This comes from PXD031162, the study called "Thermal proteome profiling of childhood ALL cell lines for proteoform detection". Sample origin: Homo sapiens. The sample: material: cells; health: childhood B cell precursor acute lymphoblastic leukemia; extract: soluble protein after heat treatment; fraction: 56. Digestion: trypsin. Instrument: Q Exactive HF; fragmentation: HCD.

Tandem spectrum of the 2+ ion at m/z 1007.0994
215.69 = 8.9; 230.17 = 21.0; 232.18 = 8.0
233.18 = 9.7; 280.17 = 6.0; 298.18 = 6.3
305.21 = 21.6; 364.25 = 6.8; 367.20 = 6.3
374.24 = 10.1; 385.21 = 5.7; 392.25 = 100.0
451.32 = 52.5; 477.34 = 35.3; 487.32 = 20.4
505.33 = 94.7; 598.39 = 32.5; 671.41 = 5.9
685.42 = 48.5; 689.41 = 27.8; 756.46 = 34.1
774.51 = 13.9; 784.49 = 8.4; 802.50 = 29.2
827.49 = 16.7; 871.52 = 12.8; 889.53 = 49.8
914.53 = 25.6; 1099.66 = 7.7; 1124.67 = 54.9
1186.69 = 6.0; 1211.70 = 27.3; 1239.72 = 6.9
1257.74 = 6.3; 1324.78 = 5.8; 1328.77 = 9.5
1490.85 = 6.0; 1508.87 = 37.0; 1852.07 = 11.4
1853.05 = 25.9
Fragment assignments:
- 451.32: y1 +K(+304.21)
- 598.39: y2 +F
- 685.42: y3 +S
- 756.46: y4 +A
- 827.49: y5 +A
- 914.53: y6 +S
- 1124.67: y8 +PL
- 1211.70: y9 +S
- 1324.78: y10 +L
- 1508.87: y12 +PS
- 392.25: b1 +(+304.21)-S
- 505.33: b2 +L
- 689.41: b4 +PS
- 802.50: b5 +L
- 889.53: b6 +S
- 1099.66: b8 +PL
- 1186.69: b9 +S
- 1257.74: b10 +A
- 1328.77: b11 +A
- 1490.85: y12-H2O
- 487.32: b2-H2O
- 671.41: b4-H2O
- 784.49: b5-H2O
- 871.52: b6-H2O
- 1239.72: b10-H2O
- 364.25: a1
- 477.34: a2
- 774.51: a5
- 280.17: internal LPS-H2O
- 298.18: internal LPS
- 385.21: internal PSLS
- 305.21: cleaved tag
Rank 1: (+304.21)-SLPSLSPLSAASFK(+304.21)
Reliability: 99%
Alternatives: n/a
Modifications: a TMTpro tag on the N-terminus and a TMTpro tag on K14 | Theoretical neutral mass: 2012.1803 Da | Error: +1.9 ppm | Share of listed intensity explained: 89% | Backbone bonds with an ion: 11 of 13 | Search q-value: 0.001 | Organism: Homo sapiens | Cleavage: one end was not made by the enzyme